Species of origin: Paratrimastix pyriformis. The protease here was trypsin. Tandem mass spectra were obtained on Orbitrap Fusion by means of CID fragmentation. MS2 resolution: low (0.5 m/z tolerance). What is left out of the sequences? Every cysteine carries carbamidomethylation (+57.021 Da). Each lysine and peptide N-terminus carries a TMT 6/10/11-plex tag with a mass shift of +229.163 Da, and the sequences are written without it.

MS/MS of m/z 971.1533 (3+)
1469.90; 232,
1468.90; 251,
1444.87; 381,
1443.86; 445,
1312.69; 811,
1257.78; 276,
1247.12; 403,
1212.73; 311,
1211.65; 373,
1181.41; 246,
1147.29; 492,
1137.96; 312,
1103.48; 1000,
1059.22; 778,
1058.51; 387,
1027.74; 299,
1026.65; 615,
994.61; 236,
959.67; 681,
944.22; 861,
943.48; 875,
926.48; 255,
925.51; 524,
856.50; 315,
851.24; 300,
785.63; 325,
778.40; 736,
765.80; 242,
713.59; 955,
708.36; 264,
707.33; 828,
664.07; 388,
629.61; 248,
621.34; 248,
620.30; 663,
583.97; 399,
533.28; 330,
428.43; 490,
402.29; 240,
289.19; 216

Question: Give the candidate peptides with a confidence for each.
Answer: VVGPNCLGCASVSGLNATFASSMINR (99%)

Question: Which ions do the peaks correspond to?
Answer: y2 at 289.19, y3 at 402.29, b2 at 428.43, y4 at 533.28, y5 at 620.30, y5 iso1 at 621.34, b10^2+ at 629.61, y6 at 707.33, y6 iso1 at 708.36, b13^2+ at 765.80, y7 at 778.40, b14-H2O^2+ at 785.63, b15^2+ at 851.24, b6 at 856.50, y8 at 925.51, y8 iso1 at 926.48, y18^2+ or b17^2+ at 943.48, y9 or b8 at 1026.65, b20^2+ at 1103.48, b22-H2O^2+ at 1181.41, y11 at 1211.65, y11 iso1 at 1212.73, b10 at 1257.78, b12 at 1443.86, b12 iso1 at 1444.87, y14 at 1468.90, y14 iso1 at 1469.90

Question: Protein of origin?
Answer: Acetyl-CoA synthetase (PAPYR_1269, A0ABQ8UX06), residues 260 to 285.

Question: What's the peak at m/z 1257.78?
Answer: That's b10 at m/z 1257.78, in other words the first 10 residues (VVGPNCLGCA), charge 1+.

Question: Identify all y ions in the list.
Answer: y2, y3, y4, y5, y6, y7, y8, y11 and y14.